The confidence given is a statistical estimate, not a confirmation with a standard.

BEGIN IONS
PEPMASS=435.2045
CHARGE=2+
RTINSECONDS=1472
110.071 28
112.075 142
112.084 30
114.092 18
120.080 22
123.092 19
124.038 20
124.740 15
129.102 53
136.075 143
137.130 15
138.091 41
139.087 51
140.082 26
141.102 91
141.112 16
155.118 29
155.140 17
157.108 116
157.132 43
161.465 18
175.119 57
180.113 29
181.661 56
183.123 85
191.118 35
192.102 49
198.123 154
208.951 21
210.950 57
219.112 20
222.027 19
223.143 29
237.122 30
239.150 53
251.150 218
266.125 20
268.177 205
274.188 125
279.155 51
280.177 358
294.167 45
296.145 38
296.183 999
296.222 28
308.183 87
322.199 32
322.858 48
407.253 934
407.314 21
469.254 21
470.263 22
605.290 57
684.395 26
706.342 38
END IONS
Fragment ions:
- 175.119: y1 +R
- 274.188: y2 +V
- 605.290: y5 +DTD
- 706.342: y6 +T
- 157.108: y1-H2O
- 237.122: a2
- 136.075: immonium Y
Peptide: YTDTDVR
Confidence: probable, 90%
Modifications: none | Elemental formula: C36H56N10O15 | Organism: Mycobacterium tuberculosis | Residues the ladder does not order: D3-D5

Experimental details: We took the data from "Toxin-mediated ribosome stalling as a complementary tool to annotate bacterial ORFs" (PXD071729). organism=Mycobacterium tuberculosis H37Rv. The digestion used trypsin. Run on Orbitrap Eclipse.